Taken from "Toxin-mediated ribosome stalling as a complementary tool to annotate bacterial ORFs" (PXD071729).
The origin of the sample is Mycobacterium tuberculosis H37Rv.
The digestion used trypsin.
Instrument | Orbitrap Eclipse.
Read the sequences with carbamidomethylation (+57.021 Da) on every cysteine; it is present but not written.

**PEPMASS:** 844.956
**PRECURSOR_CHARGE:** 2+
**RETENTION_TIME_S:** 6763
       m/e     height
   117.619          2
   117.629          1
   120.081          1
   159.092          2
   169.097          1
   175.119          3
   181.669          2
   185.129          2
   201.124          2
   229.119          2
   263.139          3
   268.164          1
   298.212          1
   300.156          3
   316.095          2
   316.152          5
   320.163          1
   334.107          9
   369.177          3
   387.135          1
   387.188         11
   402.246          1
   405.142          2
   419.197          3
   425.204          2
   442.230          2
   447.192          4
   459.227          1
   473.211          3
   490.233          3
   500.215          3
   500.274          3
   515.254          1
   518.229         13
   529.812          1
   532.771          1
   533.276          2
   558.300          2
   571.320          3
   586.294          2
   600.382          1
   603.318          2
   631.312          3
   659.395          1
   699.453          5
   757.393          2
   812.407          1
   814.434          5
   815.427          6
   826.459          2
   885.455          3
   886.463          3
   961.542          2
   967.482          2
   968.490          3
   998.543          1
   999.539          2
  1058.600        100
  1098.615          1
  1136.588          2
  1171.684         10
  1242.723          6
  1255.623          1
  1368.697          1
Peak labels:
120.081	F immonium
175.119	y1
185.129	LA internal
201.124	DL-CO internal
229.119	DL internal
298.212	LAI internal
300.156	DLA internal
316.095	b3-H2O
316.152	SDL internal
334.107	b3
387.188	SDLA internal
402.246	y4
419.197	a4
447.192	b4
459.227	PFDV internal
490.233	a5
500.215	b5-H2O
518.229	b5
600.382	y6
603.318	a6
631.312	b6
699.453	y7
961.542	y9
1058.600	y10
1171.684	y11
1242.723	y12
Match: MSDLAIPFDVVVAGVR (99%)
Molecular formula: C76H125N19O22S
Intensity explained: 71%
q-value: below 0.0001
Protein: Conserved protein (Rv3091, I6YB49)
Position in protein: 284-299
Neutral mass: 1687.897 Da